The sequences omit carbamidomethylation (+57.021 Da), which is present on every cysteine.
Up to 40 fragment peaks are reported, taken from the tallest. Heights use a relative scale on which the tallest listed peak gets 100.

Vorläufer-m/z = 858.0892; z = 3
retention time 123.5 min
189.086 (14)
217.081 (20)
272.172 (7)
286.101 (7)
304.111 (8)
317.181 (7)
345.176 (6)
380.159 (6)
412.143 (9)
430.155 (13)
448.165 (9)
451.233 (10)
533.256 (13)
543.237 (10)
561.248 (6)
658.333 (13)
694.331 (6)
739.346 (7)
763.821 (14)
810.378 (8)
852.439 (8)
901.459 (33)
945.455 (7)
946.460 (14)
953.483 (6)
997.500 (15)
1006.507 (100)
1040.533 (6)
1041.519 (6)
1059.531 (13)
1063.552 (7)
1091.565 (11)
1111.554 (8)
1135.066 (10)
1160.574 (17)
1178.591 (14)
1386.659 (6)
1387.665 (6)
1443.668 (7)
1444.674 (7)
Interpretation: SESSGIPERPCVLTGTPESIEQAK (good)
Calculated monoisotopic mass: 2571.2486 Da; Mass error: -1.1 ppm; Matched intensity: 71%; Bond coverage: 8 of 23; Neutral mass: 2571.246 Da; Residues the ladder does not order: S1-E2, P7-L13, G15-T16, P17-K24
Peak labels: y(18)^2+ at 1006.507; y(8) at 901.459; b(2) at 217.081; y(11) at 1160.574; y(18)-18^2+ at 997.500; a(2) at 189.086; y(22)^2+ at 1178.591; y(10) at 1059.531; b(5)-18 at 430.155; y(6)-17 at 658.333; a(6) at 533.256; y(20)^2+ at 1091.565; b(6)-18 at 543.237; y(8)^2+ at 451.233; y(21)^2+ at 1135.066; b(5) at 448.165; b(3) at 304.111; b(3)-18 at 286.101; b(6) at 561.248; y(10)-18 at 1041.519; internal SSGI at 345.176

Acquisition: Taxonomy: Homo sapiens. Sample conditions: strain: K562; treatment: none (nuclear proteome); extract: nuclear extract, FASP digest; method: label-free, UPS2 spike-in. Acquired with HCD fragmentation.